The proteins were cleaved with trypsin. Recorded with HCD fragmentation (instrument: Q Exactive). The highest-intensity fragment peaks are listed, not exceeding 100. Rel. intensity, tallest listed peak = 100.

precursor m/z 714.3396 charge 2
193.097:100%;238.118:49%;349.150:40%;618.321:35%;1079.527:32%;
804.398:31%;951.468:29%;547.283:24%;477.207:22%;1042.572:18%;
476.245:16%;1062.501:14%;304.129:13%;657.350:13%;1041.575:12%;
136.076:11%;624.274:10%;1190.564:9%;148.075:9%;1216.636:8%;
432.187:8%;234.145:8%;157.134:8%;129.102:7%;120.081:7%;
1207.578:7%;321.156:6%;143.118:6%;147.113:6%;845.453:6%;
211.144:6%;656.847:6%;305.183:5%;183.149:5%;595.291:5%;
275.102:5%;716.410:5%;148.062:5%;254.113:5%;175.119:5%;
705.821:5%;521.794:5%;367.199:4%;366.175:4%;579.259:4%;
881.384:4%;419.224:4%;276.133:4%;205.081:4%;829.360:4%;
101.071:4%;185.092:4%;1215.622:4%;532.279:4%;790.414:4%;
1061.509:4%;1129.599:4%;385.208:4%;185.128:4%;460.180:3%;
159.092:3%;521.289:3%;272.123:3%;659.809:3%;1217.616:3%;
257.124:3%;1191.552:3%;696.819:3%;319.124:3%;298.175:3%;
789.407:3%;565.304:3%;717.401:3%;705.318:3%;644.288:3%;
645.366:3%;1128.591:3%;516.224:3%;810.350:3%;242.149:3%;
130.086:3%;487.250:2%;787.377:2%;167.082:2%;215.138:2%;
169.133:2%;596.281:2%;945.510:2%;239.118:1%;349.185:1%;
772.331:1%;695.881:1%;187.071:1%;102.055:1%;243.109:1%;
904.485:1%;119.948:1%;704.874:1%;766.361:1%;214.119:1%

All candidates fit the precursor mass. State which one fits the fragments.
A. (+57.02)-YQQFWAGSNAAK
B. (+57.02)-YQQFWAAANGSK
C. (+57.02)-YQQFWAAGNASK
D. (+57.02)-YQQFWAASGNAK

The answer is C, (+57.02)-YQQFWAAGNASK. b and y ions matched: 13 for A, 14 for B, 16 for C and 13 for D.

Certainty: probable, 85%
Ions assigned: 193.10 (a(1)); 349.15 (b(2)); 618.32 (y(7)); 1079.53 (y(10)); 804.40 (y(8)); 951.47 (y(9)); 547.28 (y(6)); 477.21 (b(3)); 476.25 (y(5)); 1062.50 (y(10)-NH3); 136.08 (Y immonium); 624.27 (b(4)); 1190.56 (y(11)-NH3); 234.15 (y(2)); 129.10 (y(1)-H2O); 120.08 (F immonium); 1207.58 (y(11)); 321.16 (a(2)); 147.11 (y(1)); 305.18 (y(3)); 595.29 (y(11)-H2O^2); 705.82 (precursor-NH3^2); 881.38 (b(6)); 419.22 (y(4)); 276.13 (QF internal); 101.07 (Q immonium); 1061.51 (y(10)-H2O); 460.18 (b(3)-NH3); 159.09 (W immonium); 257.12 (QQ internal); 810.35 (b(5)); 130.09 (y(1)-NH3); 787.38 (y(8)-NH3); 596.28 (a(4)); 243.11 (AGN internal)